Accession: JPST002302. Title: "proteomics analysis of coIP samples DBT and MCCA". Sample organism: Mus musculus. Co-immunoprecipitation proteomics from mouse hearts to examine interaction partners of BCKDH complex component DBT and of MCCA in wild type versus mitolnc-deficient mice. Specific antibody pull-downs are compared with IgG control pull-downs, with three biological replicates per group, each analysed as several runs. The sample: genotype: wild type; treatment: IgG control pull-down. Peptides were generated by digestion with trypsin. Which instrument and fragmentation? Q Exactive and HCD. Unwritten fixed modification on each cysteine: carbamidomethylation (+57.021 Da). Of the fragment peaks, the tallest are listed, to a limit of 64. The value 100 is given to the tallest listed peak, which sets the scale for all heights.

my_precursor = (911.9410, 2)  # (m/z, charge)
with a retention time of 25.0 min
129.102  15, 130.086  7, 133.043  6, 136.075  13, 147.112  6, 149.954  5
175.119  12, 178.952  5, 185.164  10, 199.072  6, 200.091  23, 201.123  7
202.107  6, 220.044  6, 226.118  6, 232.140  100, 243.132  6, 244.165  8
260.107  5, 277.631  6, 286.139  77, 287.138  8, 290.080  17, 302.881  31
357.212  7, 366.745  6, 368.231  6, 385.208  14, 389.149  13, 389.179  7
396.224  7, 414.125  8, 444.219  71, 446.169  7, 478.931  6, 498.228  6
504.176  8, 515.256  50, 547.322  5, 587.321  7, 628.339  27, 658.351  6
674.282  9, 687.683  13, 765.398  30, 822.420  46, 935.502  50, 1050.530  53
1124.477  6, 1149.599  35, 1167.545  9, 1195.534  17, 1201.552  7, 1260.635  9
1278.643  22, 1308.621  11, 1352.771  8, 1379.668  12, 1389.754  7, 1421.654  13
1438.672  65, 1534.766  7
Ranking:
1) GDLVCEVDLGHLAPDGR | 0.99
Modified residues: only the fixed ones | Chemical formula: C76H123N23O27S | Calculated mass: 1821.8679 Da | Intensity explained: 74% | Bond coverage: 13 of 16 | Protein: Prostaglandin reductase-3 (Ptgr3, Q8BGC4) | Protein positions: 326-342 | Measured neutral mass: 1821.867 Da
Ion assignments:
- 133.043: C(cam) immonium
- 175.119: y_1
- 232.140: y_2
- 260.107: internal-VC
- 286.139: b_3
- 290.080: internal-CE
- 357.212: a_4
- 385.208: b_4
- 389.149: internal-VCE
- 444.219: y_4
- 498.228: y_5-NH3
- 504.176: internal-CEVD
- 515.256: y_5
- 628.339: y_6
- 674.282: b_6
- 765.398: y_7
- 822.420: y_8
- 935.502: y_9
- 1050.530: y_10
- 1149.599: y_11
- 1167.545: a_11
- 1195.534: b_11
- 1260.635: y_12-H2O
- 1278.643: y_12
- 1308.621: b_12
- 1379.668: b_13
- 1421.654: y_13-NH3
- 1438.672: y_13